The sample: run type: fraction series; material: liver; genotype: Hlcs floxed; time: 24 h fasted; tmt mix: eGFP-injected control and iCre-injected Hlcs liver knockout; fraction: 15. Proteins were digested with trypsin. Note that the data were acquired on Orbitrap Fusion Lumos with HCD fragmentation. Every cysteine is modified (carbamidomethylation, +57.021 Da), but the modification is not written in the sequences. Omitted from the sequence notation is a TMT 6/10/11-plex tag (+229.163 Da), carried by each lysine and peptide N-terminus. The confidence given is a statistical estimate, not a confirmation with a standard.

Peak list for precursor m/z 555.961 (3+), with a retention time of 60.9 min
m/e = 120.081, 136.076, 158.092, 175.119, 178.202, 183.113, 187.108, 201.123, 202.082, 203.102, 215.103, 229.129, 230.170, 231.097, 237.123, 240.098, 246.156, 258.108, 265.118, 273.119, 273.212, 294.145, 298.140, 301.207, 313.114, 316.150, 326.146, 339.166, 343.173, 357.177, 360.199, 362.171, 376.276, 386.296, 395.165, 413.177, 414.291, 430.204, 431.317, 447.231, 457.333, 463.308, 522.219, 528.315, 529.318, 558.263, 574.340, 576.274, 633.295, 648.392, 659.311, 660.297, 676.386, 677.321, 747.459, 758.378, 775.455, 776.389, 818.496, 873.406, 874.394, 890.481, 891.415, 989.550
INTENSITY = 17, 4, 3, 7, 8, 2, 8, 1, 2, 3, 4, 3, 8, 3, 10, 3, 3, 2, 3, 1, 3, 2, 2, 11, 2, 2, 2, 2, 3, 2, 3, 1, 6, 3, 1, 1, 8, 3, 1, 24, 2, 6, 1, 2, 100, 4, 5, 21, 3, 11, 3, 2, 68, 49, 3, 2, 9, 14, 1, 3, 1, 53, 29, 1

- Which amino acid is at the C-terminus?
  R (arginine).

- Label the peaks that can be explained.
  175.119 = y1; 246.156 = y2; 360.199 = y3; 447.231 = y4; 576.274 = y5; 677.321 = y6; 339.166 = y6 2+; 776.389 = y7; 891.415 = y8; 301.207 = b1; 414.291 = b2; 529.318 = b3; 676.386 = b4; 775.455 = b5; 890.481 = b6; 989.550 = b7; 158.092 = y1-NH3; 229.129 = y2-NH3; 343.173 = y3-NH3; 430.204 = y4-NH3; 558.263 = y5-H2O; 659.311 = y6-H2O; 660.297 = y6-NH3; 758.378 = y7-H2O; 873.406 = y8-H2O; 874.394 = y8-NH3; 273.212 = a1; 386.296 = a2; 648.392 = a4; 747.459 = a5; 183.113 = int. VT-H2O; 187.108 = int. VD-CO; 201.123 = int. VT; 202.082 = int. SN; 203.102 = int. TE-CO; 215.103 = int. VD; 231.097 = int. TE; 273.119 = int. SNA; 298.140 = int. DVT-H2O; 316.150 = int. DVT; 362.171 = int. DFV; 120.081 = immonium F; 230.170 = whole tag

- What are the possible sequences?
  AIDFVDVTESNAR
Posterior probability: 99%